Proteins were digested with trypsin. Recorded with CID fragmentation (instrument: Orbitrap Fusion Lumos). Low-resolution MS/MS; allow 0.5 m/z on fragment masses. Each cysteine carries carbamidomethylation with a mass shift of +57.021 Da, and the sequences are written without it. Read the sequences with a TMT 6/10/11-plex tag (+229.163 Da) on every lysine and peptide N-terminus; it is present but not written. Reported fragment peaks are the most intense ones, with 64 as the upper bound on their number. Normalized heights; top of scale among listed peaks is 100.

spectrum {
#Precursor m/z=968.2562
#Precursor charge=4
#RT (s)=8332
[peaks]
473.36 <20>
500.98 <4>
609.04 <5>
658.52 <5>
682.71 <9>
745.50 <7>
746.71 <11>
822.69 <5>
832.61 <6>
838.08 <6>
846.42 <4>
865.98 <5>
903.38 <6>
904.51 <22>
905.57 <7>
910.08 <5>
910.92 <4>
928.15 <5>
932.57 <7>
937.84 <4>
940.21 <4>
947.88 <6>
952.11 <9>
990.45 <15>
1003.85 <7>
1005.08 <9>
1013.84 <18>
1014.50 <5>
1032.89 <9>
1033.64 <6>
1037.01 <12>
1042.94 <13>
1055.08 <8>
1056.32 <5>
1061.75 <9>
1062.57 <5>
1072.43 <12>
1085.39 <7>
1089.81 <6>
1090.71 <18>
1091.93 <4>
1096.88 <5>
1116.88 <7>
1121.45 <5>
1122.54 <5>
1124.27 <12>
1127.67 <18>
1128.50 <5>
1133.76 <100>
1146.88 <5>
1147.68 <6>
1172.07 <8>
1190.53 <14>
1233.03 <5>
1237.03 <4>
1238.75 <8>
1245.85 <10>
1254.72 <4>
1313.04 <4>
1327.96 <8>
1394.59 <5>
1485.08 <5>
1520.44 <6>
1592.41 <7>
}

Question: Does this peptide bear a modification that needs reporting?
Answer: Modifications to report: none.

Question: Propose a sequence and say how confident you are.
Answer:
#1 RIEEFLAQFQSLDAETKEEEDASGSQPK (99%)

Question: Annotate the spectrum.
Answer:
y2+ 473.36
b8++ 609.04
b9++ or y15-H2O+++ 682.71
y5+ 745.50
b10++ 746.71
y6+ 832.61
b12++ 846.42
y7+ 903.38
b5+ 904.51
b5+ isotope 905.57
y13++ 932.57
y22+++ 952.11
b22+++ 1013.84
y15++ or y24-H2O+++ 1032.89
b23+++ 1042.94
b24+++ 1061.75
y17++ 1146.88
y9+ 1147.68
y18++ 1190.53
y20++ 1327.96

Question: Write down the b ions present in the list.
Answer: b5, b8, b10, b12, b22, b23 and b24.

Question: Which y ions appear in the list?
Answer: y2, y5, y6, y7, y9, y13, y17, y18, y20 and y22.

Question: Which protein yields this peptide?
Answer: Isoform 2 of Origin recognition complex subunit 3 (ORC3, Q9UBD5-2), residues 493 to 520.

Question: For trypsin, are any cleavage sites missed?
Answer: Missed after R1 and K17; count 2.